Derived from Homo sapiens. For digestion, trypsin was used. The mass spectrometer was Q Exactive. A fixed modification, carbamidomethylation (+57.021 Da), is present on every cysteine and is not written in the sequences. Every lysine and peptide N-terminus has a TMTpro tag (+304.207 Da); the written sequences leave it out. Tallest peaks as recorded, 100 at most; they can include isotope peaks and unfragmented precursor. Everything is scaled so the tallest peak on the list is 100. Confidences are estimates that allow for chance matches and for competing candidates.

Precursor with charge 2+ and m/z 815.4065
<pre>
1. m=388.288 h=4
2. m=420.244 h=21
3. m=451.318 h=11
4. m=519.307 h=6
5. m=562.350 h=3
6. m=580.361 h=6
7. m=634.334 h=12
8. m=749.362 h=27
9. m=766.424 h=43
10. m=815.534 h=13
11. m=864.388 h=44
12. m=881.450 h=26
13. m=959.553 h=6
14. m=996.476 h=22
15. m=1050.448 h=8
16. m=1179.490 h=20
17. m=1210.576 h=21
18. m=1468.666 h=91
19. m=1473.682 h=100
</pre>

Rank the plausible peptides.
1. DVDDDGEEK - almost certain, 99%

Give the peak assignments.
451.318  y1
580.361  y2
766.424  y4
881.450  y5
996.476  y6
1210.576  y8
420.244  b1
519.307  b2
634.334  b3
749.362  b4
864.388  b5
1050.448  b7
1179.490  b8
562.350  y2-H2O

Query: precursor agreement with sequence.
Taking 815.4086 as the calculated m/z, the error equals -2.6 ppm.

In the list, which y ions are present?
y1, y2, y4, y5, y6 and y8.

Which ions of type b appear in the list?
b1, b2, b3, b4, b5, b7 and b8.

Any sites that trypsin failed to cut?
No.